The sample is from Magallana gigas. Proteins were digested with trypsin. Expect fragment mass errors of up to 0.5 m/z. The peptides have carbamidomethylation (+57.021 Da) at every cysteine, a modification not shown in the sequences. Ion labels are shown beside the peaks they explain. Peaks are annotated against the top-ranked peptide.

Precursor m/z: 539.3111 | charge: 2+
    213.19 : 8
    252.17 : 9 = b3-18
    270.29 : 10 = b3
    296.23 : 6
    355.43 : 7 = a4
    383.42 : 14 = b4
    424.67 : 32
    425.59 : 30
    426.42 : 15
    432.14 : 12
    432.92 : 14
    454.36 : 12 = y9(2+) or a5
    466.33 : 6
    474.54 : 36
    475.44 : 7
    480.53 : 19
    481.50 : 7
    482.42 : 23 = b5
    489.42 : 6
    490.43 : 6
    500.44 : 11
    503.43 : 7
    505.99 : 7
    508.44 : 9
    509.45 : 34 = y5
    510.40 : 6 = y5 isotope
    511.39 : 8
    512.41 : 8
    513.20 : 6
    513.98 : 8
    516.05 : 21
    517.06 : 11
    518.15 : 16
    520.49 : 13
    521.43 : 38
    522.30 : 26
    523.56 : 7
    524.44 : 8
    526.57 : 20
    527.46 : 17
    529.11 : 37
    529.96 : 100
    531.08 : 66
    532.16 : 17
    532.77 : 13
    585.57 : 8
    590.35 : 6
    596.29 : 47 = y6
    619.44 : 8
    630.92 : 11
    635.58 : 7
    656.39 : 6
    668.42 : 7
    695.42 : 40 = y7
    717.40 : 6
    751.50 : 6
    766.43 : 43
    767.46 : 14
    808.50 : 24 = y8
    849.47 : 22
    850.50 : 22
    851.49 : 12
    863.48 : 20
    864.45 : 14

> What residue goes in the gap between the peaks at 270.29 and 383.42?
Delta = 113.13; match: leucine or isoleucine (L/I) (residue mass 113.08).

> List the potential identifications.
LGVLVSTSSSK
Est. probability: 0.99